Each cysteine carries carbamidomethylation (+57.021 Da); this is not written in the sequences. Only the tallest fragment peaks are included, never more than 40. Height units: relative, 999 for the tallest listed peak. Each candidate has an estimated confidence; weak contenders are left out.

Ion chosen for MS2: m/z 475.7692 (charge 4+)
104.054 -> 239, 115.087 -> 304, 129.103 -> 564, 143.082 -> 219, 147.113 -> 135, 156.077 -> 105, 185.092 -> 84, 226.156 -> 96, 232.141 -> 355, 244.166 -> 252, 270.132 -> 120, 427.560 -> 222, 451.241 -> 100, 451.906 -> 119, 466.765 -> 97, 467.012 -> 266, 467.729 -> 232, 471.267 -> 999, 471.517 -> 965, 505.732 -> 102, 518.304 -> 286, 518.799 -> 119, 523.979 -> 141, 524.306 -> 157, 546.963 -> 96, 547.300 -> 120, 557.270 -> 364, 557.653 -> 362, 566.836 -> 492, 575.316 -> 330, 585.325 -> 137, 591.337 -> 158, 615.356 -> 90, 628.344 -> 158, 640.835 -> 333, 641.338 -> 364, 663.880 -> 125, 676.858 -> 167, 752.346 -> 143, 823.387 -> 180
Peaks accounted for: [(147.113, "y1"), (244.166, "y2"), (518.304, "y10 2+"), (566.836, "y11 2+"), (615.356, "y12 2+"), (663.880, "y13 2+"), (523.979, "y15 3+"), (557.653, "y16 3+"), (591.337, "y17 3+"), (585.325, "b17 3+"), (129.103, "y1-H2O"), (226.156, "y2-H2O"), (557.270, "b5-NH3"), (471.267, "parent-H2O 4+"), (471.517, "parent-NH3 4+")]
First choice: QTTSRPPPAGGRPKPQPK
Est. probability: 0.99
Modifications: none; Monoisotopic mass: 1899.0439 Da; Share of listed intensity explained: 52%; Bonds covered: 9 of 17; Protein match: Unconventional myosin-Ie (MYO1E, Q12965); Protein's organism: Homo sapiens; Neutral mass: 1899.048 Da; Stretches of unproven order: S4-R5, A9-Q16

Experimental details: The sample was sourced from Homo sapiens. Recorded for this sample: strain: HUVEC; material: endothelial cell lysate immunoprecipitate; treatment: VEGF; time: 60 min; extract: control IP (mouse IgG); method: nanoLC-MS/MS Q Exactive, label-free DDA. Cleavage enzyme: trypsin. Peptides were fragmented with HCD.